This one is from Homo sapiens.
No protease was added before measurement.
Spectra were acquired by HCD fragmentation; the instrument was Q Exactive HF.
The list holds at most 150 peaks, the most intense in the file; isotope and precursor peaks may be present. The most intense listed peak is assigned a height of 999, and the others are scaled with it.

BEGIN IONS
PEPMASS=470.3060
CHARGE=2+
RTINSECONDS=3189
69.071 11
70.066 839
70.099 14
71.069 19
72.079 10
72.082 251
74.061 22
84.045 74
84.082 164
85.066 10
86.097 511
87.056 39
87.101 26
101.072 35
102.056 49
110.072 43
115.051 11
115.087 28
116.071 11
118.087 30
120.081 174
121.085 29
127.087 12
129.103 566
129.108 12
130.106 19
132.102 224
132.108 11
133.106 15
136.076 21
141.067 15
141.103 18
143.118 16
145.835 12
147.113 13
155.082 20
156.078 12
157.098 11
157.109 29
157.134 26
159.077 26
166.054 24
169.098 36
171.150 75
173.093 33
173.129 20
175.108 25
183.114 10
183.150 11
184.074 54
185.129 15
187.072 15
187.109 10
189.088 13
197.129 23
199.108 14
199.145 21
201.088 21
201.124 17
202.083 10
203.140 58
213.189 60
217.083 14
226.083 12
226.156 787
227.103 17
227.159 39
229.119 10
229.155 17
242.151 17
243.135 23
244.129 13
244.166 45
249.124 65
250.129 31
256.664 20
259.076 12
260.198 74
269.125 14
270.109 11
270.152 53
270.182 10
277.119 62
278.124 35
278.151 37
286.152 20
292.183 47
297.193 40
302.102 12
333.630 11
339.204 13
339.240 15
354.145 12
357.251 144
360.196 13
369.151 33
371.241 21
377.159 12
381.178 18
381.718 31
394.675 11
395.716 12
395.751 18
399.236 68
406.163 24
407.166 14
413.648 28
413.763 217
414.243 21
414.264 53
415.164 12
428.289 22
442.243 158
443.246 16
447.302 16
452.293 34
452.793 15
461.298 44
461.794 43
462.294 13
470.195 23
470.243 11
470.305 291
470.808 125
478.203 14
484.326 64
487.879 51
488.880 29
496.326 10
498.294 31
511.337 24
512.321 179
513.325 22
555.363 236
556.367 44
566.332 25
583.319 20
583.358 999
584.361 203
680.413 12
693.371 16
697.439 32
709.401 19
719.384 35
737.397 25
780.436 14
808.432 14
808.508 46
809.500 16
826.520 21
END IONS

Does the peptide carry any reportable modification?
No modification to report.

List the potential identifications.
REIIAPKI (prob. 99%)

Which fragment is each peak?
- 70.066: P immonium
- 71.069: P immonium M+1
- 84.045: E-18 immonium
- 84.082: K-17 immonium
- 86.097: L/I immonium
- 87.101: L/I immonium M+1
- 102.056: E immonium
- 132.102: y1
- 133.106: y1 M+1
- 141.103: internal AP-28
- 157.134: internal IA-28
- 169.098: internal AP
- 185.129: internal IA
- 226.156: internal PK
- 227.159: internal PK M+1
- 243.135: internal EI
- 256.664: b4(2+)
- 260.198: y2
- 269.125: b2-17
- 286.152: b2
- 292.183: b5(2+)
- 297.193: internal APK
- 339.240: y3-18
- 357.251: y3
- 371.241: a3
- 395.751: b7-18(2+)
- 399.236: b3
- 428.289: y4
- 461.298: parent-18(2+)
- 461.794: parent-17(2+)
- 462.294: parent-17(2+) M+1
- 470.305: parent(2+)
- 470.808: parent(2+) M+1
- 484.326: a4
- 512.321: b4
- 513.325: b4 M+1
- 555.363: a5
- 556.367: a5 M+1
- 566.332: b5-17
- 583.358: b5
- 584.361: b5 M+1
- 680.413: b6
- 808.508: b7

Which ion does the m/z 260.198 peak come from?
m/z 260.198 is y2: the last 2 residues (KI), charge 1+.

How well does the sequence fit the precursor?
With a calculated m/z of 470.3029, the error comes to +6.5 ppm.